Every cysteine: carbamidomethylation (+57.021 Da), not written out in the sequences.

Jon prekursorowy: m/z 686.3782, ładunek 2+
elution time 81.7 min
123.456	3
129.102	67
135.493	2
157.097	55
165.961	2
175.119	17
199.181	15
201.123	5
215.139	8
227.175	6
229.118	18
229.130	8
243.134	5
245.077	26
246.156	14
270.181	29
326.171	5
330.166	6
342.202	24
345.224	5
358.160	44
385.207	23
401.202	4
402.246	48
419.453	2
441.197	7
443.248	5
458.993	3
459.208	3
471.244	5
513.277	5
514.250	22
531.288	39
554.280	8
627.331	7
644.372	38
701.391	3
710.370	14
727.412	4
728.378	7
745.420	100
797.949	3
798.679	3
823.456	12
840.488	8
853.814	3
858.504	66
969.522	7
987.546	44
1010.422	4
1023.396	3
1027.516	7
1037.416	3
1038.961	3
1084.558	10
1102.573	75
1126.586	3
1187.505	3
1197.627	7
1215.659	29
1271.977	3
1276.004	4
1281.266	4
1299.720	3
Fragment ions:
- 175.12: y1
- 246.16: y2
- 345.22: y3
- 402.25: y4
- 531.29: y5
- 644.37: y6
- 745.42: y7
- 858.50: y8
- 987.55: y9
- 1102.57: y10
- 1215.66: y11
- 157.10: b1
- 270.18: b2
- 385.21: b3
- 514.25: b4
- 627.33: b5
- 728.38: b6
- 1197.63: b11
- 229.13: y2-NH3
- 513.28: y5-H2O
- 727.41: y7-H2O
- 840.49: y8-H2O
- 1084.56: y10-H2O
- 710.37: b6-H2O
- 823.46: b7-H2O
- 129.10: a1
- 201.12: internal LD-CO
- 215.14: internal LT
- 229.12: internal LD
- 243.13: internal EL
- 245.08: internal DE
- 358.16: internal LDE
- 401.20: internal TLEG
- 459.21: internal DELT
- 471.24: internal LDEL
Suggested sequence: (carb)-LLDELTLEGVAR
Match confidence: 99%
Modifications: carbamylation on the N-terminus
Elemental formula: C59H102N16O21
Monoisotopic mass: 1370.7405 Da
Share of listed intensity explained: 86%
Protein match: NAD-dependent protein deacetylase sirtuin-2 (SIRT2, Q8IXJ6)
Protein positions: 58-69
Taxon: Homo sapiens
Neutral mass: 1370.742 Da

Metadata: The sample was obtained from Homo sapiens. Sample conditions: clinical group: histologically normal; time: adult; material: spinal cord; extract: basic reversed-phase peptide fractionation; method: basic reversed-phase fractionation, LTQ Orbitrap Elite; fraction: 16. Peptides were produced with trypsin as the protease. Peptide fragmentation: HCD.